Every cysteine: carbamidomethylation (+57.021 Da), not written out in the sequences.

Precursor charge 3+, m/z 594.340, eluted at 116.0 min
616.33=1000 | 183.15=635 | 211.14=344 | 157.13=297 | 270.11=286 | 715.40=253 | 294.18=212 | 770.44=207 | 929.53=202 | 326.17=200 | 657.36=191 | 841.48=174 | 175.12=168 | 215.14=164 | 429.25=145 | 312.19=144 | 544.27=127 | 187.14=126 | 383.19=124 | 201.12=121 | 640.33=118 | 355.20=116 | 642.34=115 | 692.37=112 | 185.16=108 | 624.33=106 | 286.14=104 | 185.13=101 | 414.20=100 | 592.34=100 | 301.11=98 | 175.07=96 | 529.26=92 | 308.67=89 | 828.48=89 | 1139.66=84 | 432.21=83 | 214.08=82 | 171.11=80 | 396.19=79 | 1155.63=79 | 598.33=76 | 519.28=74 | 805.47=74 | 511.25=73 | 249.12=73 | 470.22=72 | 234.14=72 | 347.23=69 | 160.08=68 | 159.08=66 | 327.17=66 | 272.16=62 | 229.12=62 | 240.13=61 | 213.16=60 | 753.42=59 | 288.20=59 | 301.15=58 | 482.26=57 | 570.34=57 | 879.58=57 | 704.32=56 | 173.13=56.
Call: SSGSLPIPITIVPGDLSK (prob. 0.99)
Molecular formula: C80H137N19O26
Share of listed intensity explained: 46%
Cleavages seen: 11 of 17
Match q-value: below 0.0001
Neutral mass: 1779.998 Da
Residues the ladder does not order: G3-L5, P8-I9, G14-D15, S17-K18
Peak assignments:
m/z 175.07: b2
m/z 214.08: b3-H2O
m/z 234.14: y2
m/z 270.11: internal-PGD
m/z 286.14: internal-GDL
m/z 294.18: internal-PIT-H2O
m/z 301.11: b4-H2O
m/z 308.67: y6++
m/z 312.19: internal-PIT
m/z 347.23: y3
m/z 355.20: internal-GSLP
m/z 383.19: internal-PGDL
m/z 414.20: b5-H2O
m/z 432.21: b5
m/z 470.22: internal-PGDLS
m/z 511.25: b6-H2O
m/z 519.28: y5
m/z 529.26: b6
m/z 570.34: y11++
m/z 598.33: y6-H2O
m/z 616.33: y6
m/z 624.33: b7-H2O
m/z 642.34: b7
m/z 715.40: y7
m/z 828.48: y8
m/z 929.53: y9
m/z 1139.66: y11

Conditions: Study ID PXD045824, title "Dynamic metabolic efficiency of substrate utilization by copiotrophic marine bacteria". The study covers Alteromonas macleodii and Ruegeria pomeroyi DSS-3. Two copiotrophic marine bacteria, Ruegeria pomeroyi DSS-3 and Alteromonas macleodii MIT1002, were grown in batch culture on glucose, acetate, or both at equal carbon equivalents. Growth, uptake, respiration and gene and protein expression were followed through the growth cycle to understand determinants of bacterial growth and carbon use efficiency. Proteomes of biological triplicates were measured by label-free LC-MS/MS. Protease: trypsin. Acquisition instrument: Orbitrap Fusion.